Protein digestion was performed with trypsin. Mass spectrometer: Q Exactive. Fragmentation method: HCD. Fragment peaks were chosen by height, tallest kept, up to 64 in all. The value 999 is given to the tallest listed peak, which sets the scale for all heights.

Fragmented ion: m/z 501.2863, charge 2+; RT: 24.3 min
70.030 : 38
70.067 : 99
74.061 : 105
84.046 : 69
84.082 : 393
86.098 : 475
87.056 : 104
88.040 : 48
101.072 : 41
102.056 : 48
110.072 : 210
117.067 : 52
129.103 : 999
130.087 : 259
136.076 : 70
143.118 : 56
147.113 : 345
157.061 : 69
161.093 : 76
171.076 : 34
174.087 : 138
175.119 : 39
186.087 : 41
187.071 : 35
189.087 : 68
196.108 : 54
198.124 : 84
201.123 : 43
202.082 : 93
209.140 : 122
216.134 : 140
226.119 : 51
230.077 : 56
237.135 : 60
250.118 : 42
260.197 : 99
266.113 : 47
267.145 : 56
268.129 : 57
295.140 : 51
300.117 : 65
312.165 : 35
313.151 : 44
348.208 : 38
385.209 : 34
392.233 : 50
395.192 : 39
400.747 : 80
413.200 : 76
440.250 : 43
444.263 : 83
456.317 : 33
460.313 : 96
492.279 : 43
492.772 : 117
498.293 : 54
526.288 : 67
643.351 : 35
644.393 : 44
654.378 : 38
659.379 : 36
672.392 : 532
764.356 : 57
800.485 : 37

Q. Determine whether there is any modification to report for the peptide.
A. Nope.

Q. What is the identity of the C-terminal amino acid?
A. Lysine [K].

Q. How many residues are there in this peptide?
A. Residue count: 9.

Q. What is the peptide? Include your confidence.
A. NSKPDSLLK (0.99)

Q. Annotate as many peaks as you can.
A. 70.067 imm. P, 84.082 imm. K-17, 86.098 imm. L/I, 87.056 a1, 88.040 imm. D, 129.103 y1-18, 130.087 y1-17, 147.113 y1, 174.087 a2, 198.124 int SK-18, 201.123 int SL, 202.082 b2, 216.134 int SK, 260.197 y2, 300.117 int PDS, 312.165 b3-18, 313.151 b3-17, 392.233 y7-17^2, 400.747 y7^2, 413.200 int PDSL, 444.263 y8^2, 460.313 y4, 492.279 prec-18^2, 492.772 prec-17^2, 526.288 int PDSLL, 654.378 y6-18, 672.392 y6, 800.485 y7

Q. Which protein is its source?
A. Lysine-specific demethylase PHF2 (PHF2, O75151), residues 607 to 615.

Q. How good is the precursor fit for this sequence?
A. A theoretical m/z of 501.2849 puts the error at +2.7 ppm.

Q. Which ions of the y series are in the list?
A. y1, y2, y4, y6, y7 and y8.

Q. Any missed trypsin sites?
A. Missed cleavages: none.